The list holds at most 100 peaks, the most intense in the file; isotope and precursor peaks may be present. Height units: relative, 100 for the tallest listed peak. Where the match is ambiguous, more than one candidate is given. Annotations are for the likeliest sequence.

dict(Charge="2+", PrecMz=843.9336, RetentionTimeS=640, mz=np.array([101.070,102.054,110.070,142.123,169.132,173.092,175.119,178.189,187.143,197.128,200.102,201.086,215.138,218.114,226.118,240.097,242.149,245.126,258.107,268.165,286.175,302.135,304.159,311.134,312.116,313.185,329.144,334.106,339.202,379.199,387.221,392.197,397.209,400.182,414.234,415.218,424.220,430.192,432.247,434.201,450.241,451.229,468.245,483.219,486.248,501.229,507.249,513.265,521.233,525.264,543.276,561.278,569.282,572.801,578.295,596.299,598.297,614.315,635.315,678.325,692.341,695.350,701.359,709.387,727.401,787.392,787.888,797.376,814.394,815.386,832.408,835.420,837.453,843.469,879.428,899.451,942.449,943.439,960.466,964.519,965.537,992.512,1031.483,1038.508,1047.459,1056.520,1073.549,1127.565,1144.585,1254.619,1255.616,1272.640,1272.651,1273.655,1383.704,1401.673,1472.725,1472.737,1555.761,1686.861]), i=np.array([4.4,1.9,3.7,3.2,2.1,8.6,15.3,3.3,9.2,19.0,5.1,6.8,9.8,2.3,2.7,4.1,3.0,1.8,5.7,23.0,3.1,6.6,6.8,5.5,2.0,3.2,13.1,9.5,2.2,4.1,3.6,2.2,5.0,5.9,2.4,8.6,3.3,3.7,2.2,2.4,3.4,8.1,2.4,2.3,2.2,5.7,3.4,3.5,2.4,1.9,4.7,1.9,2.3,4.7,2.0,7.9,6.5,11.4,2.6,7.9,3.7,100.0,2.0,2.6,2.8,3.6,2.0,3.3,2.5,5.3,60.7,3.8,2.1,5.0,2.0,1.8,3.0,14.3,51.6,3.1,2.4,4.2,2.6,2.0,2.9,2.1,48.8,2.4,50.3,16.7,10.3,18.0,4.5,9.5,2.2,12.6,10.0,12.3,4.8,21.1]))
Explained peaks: immonium Q 101.070; immonium E 102.054; immonium H 110.070; internal-TA 173.092; y1 175.119; a2 187.143; b2-H2O 197.128; internal-QA 200.102; internal-AE 201.086; b2 215.138; internal-EQ-H2O 240.097; internal-LQ 242.149; internal-PF 245.126; internal-EQ 258.107; b3-H2O 268.165; b3 286.175; internal-TAE 302.135; y2 304.159; internal-AEQ-H2O 311.134; internal-QAL 313.185; internal-AEQ 329.144; a4 387.221; internal-PFF 392.197; b4-H2O 397.209; internal-AEQA 400.182; b4 415.218; internal-TAEQ 430.192; y3-NH3 434.201; y3 451.229; b5-H2O 525.264; b5 543.276; y9²⁺ 572.801; b6-H2O 596.299; y4 598.297; b6 614.315; y5-NH3 678.325; y11-H2O²⁺ 692.341; y5 695.350; b7-H2O 709.387; b7 727.401; y13²⁺ 787.392; y13²⁺ iso1 787.888; y6-H2O 814.394; y6-NH3 815.386; y6 832.408; p-NH3²⁺ 835.420; b8-H2O 837.453; y7-H2O 942.449; y7-NH3 943.439; y7 960.466; a9 964.519; b9 992.512; y8-NH3 1056.520; y8 1073.549; y9-NH3 1127.565; y9 1144.585; y10 1272.651; b12 1383.704; y12 1472.725; y13-H2O 1555.761; p 1686.861
Likeliest peptide: LTAEQALQHPFFER
ID confidence: 99%
Lower-ranked matches: n/a
PTMs: none; Molecular formula: C77H115N21O22; Precursor error: +0.1 ppm; Explained intensity: 79%; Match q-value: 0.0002; Order not shown by the fragments: none

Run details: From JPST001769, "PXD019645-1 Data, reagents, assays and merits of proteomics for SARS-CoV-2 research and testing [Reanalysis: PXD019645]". Enzymatic digestion was performed using trypsin. MS used: Orbitrap Fusion Lumos.